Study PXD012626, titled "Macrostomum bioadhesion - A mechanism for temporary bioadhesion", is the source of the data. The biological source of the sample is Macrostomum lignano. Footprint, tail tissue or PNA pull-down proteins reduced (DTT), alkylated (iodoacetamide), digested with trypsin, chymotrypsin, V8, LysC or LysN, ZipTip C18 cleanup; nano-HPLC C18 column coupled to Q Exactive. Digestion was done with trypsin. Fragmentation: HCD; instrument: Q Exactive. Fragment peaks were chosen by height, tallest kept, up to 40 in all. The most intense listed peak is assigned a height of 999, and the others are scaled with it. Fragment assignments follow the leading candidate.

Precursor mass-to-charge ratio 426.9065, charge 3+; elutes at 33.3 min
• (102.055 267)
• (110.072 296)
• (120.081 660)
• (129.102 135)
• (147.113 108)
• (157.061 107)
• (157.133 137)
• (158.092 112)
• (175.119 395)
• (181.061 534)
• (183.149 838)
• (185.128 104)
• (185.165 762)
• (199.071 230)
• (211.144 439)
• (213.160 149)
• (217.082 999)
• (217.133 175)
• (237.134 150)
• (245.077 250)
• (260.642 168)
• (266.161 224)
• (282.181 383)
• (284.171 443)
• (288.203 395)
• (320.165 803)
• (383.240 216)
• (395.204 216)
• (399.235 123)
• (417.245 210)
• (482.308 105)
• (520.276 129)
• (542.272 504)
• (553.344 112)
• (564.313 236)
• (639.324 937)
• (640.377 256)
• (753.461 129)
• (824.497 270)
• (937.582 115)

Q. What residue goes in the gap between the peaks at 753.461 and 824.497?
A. With a residue mass of 71.037, alanine (A) matches the gap of 71.036.

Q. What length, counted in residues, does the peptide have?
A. Length: 12 residues.

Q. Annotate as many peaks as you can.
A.
  147.113 y1+ +K
  284.171 y2+ +H
  383.240 y3+ +V
  482.308 y4+ +V
  553.344 y5+ +A
  640.377 y6+ +S
  753.461 y7+ +L
  824.497 y8+ +A
  937.582 y9+ +L
  245.077 b2+ +DE
  129.102 y1-H2O+
  266.161 y2-H2O+
  217.082 a2+
  282.181 internal PLA
  102.055 imm. E
  110.072 imm. H

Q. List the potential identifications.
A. {"DEPLALSAVVHK": "99%"}

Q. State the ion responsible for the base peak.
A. m/z 217.082 represents a2+, namely the first 2 residues (DE), charge 1+, minus CO.